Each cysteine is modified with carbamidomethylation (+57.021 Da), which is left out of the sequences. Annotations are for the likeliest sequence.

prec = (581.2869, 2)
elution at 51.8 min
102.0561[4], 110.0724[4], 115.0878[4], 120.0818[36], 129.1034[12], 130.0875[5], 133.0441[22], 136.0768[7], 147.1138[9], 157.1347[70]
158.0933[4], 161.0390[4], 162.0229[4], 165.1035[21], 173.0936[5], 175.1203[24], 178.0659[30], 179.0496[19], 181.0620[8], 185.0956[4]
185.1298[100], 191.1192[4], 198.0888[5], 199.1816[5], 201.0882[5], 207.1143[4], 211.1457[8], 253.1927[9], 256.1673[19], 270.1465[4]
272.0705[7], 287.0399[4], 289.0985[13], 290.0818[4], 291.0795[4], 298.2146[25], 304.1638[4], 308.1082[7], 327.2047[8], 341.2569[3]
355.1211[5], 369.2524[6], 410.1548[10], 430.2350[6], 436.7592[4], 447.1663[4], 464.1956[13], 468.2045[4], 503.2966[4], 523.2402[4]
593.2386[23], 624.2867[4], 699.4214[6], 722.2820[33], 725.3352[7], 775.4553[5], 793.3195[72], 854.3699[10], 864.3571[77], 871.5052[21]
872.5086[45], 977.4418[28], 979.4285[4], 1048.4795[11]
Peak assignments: Imm-E at 102.0561, Imm-C(cam) at 133.0441, a2 at 157.1347, y1-NH3 at 158.0933, int. AQ[Deamidated]-CO at 173.0936, y1 at 175.1203, b2 at 185.1298, int. AQ[Deamidated] at 201.0882, int. ALA at 256.1673, int. EC-H2O at 272.0705, int. EC at 290.0818, b3 at 298.2146, y2 at 304.1638, int. ALAA at 327.2047, a4 at 341.2569, b4 at 369.2524, y3-NH3 at 447.1663, y3 at 464.1956, y4 at 593.2386, y5 at 722.2820, y6 at 793.3195, y7 at 864.3571, y8 at 977.4418, y9 at 1048.4795
Peptide matches:
* LALAAQ[Deamidated]ECER, 99%
Modified residues: deamidation on Q6 | Elemental formula: C47H80N14O18S | Intensity explained: 60% | Order not shown by the fragments: none

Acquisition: Sample source (organism): Homo sapiens. Recorded for this sample: method: Q Exactive, LC-MS/MS. Enzymatic digestion was performed using trypsin. Precursors were fragmented using HCD.